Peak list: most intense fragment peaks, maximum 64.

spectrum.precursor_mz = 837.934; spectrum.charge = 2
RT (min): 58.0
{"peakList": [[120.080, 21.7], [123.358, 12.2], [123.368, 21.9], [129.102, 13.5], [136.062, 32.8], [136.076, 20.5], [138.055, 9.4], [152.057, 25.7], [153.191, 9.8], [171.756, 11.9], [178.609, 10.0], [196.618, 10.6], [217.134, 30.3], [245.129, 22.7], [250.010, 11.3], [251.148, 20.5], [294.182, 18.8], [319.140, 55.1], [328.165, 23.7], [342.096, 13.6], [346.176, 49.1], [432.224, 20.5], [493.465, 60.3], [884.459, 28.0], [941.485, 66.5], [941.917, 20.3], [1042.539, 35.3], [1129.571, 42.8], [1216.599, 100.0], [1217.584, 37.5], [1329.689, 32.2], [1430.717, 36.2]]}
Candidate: FPTISSTGPNGAIIHY
Probability: 99%
Next best: nothing close
Molecular formula: C77H115N19O23 | Calculated monoisotopic mass: 1673.8413 Da | Explained intensity: 65% | Protein: Xaa-Pro aminopeptidase 1 (XPNPEP1, Q9NQW7) | Location: 381-396 | Species: Homo sapiens | Precursor neutral mass: 1673.853 Da
Fragment matches:
mz,ion
319.14,y2
432.22,y3
884.46,y8
941.49,y9
1042.54,y10
1129.57,y11
1216.60,y12
1329.69,y13
1430.72,y14
245.13,b2
346.18,b3
328.17,b3-H2O
217.13,a2
251.15,internal IH
120.08,imm(F)
136.08,imm(Y)

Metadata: The origin of the sample is Homo sapiens. Sample details: strain: C1R.B*35:01; material: B-lymphoblastoid cells; genotype: transfected with HLA-B*35:01; treatment: uninfected; extract: HLA class I peptides immunopurified with W6/32 antibody; fraction: pool 4. Was there a digestion step? No, the peptides were measured without protease treatment. Data acquired on Q Exactive.